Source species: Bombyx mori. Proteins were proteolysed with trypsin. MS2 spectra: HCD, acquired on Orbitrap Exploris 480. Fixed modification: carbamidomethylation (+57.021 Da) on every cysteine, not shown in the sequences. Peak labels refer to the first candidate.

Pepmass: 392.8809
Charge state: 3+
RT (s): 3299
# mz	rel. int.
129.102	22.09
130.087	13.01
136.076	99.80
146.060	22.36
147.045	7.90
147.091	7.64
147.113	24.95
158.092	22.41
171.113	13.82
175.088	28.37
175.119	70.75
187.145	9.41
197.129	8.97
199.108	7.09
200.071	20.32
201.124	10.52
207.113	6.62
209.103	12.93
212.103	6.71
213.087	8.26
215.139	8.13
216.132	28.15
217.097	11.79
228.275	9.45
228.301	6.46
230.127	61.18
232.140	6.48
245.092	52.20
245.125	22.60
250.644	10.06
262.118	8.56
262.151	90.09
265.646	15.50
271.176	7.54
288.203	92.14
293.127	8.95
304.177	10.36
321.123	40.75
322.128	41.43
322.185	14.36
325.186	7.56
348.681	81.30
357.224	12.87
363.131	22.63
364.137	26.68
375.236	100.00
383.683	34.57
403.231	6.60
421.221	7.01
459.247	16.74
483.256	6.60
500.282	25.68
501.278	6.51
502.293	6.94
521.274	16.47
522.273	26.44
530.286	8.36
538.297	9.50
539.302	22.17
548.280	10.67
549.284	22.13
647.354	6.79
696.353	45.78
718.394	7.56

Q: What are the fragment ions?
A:
mz,ion
175.119,y1
288.203,y2
403.231,y3
500.282,y4
250.644,y4++
647.354,y5
718.394,y6
209.103,b2
322.185,b3
459.247,b4
230.127,b4++
530.286,b5
265.646,b5++
158.092,y1-NH3
271.176,y2-NH3
483.256,y4-NH3
304.177,b3-H2O
502.293,a5

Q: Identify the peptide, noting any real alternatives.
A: HALHAFPDLR (confidence 99%)